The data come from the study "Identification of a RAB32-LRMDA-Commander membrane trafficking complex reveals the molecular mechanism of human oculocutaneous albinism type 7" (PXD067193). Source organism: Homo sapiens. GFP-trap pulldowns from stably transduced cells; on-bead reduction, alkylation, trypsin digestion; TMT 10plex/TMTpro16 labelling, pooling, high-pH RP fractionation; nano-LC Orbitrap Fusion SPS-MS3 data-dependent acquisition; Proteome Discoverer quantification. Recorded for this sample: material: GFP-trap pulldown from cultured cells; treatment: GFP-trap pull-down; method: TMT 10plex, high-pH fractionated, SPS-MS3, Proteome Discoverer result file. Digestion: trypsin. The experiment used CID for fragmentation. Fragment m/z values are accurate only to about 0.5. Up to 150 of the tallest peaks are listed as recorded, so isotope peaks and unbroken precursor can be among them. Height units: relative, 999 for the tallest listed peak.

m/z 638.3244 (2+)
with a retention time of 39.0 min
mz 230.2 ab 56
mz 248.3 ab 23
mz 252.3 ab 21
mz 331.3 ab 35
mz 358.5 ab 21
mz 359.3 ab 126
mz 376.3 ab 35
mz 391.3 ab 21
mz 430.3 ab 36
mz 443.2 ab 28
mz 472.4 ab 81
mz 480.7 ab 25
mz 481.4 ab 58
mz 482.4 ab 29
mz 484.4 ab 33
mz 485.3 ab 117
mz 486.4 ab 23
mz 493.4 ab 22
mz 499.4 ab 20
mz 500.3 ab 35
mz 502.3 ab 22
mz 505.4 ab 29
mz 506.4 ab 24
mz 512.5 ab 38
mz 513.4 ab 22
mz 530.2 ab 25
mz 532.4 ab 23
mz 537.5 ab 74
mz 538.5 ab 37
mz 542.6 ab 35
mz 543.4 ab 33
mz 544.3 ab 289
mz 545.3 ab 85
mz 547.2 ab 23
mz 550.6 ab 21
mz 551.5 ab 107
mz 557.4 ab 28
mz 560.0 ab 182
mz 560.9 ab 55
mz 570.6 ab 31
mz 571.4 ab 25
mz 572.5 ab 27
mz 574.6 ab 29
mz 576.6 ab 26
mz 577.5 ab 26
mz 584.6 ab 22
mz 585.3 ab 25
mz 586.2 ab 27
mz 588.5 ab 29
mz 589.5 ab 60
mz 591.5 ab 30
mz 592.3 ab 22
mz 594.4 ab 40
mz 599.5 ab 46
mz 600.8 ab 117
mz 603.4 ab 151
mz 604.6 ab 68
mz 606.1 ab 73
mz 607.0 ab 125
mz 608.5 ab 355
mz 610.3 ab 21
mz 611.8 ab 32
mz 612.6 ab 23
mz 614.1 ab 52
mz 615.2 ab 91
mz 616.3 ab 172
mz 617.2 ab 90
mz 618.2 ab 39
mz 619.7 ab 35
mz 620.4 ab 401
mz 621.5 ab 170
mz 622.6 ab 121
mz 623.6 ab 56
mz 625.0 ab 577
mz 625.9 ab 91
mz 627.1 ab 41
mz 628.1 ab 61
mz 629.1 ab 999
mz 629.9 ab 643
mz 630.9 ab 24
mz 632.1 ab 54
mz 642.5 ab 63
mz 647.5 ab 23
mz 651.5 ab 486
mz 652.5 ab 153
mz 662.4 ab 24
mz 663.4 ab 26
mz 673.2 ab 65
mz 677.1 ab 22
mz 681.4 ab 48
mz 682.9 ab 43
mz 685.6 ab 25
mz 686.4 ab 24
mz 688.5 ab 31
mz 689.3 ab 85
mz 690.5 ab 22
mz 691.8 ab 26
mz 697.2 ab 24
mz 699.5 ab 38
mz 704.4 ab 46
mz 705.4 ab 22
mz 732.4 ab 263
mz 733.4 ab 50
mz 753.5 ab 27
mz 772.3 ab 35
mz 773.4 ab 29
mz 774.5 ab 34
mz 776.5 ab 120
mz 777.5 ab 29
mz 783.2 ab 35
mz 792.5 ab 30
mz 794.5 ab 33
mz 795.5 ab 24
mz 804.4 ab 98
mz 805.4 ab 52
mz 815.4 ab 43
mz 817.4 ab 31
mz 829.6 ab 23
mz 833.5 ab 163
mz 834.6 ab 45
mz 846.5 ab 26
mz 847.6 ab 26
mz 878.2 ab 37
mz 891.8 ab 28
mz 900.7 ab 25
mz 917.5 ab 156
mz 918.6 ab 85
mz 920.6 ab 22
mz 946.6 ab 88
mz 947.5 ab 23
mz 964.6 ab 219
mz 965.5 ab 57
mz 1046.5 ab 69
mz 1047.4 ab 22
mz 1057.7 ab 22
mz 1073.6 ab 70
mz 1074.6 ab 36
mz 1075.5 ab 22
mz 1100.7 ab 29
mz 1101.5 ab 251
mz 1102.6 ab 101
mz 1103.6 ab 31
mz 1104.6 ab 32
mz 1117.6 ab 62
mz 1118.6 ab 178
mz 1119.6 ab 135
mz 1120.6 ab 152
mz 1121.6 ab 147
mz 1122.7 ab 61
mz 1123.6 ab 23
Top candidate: (tmt)-ELMETMHR
Match confidence: confident
Modified residues: a TMT 6/10/11-plex tag on the N-terminus
Molecular formula: C50[13C]4H91N14[15N]O16S2
Explained intensity: 31%
Bonds covered: 7 of 7
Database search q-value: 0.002
Source protein: Vacuolar protein sorting-associated protein 28 homolog (VPS28, Q9UK41)
Position in protein: 159-166
Measured neutral mass: 1274.634 Da
Fragment ions:
precursor-H2O^2	629.1
y4	544.3
b4	732.4
b7	1101.5
b6	964.6
b5	833.5
y7	917.5
b3	603.4
b1	359.3
b7^2	551.5
b7 13C	1102.6
y6	804.4
b6-H2O	946.6
y7 13C	918.6
y4 13C	545.3
b2	472.4
b3 13C	604.6
b6 13C	965.5
y6 13C	805.4
b4 13C	733.4
b5 13C	834.6
b5-H2O	815.4
a1	331.3
b6-H2O 13C	947.5